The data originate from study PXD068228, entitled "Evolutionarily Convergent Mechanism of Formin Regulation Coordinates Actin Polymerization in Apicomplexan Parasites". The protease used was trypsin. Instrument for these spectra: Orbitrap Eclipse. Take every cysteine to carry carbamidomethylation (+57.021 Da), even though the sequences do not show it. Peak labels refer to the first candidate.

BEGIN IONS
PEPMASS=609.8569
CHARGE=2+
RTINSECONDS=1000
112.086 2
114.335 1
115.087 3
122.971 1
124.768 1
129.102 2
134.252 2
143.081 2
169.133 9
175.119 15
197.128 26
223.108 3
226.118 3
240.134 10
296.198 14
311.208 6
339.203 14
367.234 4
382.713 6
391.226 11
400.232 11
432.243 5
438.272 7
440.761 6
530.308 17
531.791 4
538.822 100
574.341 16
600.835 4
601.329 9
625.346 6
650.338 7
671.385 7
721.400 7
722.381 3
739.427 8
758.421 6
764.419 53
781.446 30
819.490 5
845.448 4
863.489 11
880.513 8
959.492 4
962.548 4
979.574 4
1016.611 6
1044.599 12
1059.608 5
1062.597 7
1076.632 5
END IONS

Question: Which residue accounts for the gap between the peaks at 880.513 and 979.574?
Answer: The separation is 99.061, consistent with valine (V) at residue mass 99.068.

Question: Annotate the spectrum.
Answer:
175.119: y1
400.232: y3
781.446: y6
391.226: y6^2
880.513: y7
440.761: y7^2
979.574: y8
1076.632: y9
538.822: y9^2
574.341: y10^2
143.081: b2
240.134: b3
339.203: b4
438.272: b5
819.490: b8
1044.599: b10
764.419: y6-NH3
382.713: y6-NH3^2
863.489: y7-NH3
432.243: y7-NH3^2
962.548: y8-NH3
1059.608: y9-NH3
530.308: y9-NH3^2
115.087: a2
311.208: a4
169.133: int. PV-CO
197.128: int. PV
226.118: int. PQ
296.198: int. PVV
367.234: int. APVV
112.086: imm R-NH3

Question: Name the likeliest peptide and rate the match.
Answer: AAPVVPQRPQR
Est. probability: 0.99

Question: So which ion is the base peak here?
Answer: m/z: 538.822 | Ion: y9^2 | Description: the last 9 residues (PVVPQRPQR), charge 2+

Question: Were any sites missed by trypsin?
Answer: None present.